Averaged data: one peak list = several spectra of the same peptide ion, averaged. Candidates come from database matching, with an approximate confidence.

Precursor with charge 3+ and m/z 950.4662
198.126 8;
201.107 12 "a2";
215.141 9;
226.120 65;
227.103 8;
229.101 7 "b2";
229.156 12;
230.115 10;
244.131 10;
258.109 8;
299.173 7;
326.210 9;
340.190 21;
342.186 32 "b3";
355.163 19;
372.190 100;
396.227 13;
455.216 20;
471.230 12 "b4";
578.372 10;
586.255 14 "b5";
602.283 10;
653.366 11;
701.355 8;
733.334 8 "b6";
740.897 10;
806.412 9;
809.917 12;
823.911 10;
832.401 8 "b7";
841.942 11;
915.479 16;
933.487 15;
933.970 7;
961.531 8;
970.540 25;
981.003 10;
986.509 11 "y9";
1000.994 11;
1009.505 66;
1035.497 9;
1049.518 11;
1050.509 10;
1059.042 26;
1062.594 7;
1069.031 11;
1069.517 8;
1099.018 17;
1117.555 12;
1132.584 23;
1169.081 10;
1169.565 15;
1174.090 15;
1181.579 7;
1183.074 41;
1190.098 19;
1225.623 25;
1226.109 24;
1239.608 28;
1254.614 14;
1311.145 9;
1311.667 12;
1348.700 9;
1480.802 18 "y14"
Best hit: MPLEDFVGMFAMPALNVPVVPAIPQQ and a potassium ion in place of a proton (+37.956 Da), position not fixed by the fragments
Reliability: 0.90
Also possible: none found

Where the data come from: Material from Escherichia coli was analysed. Fragmentation | HCD.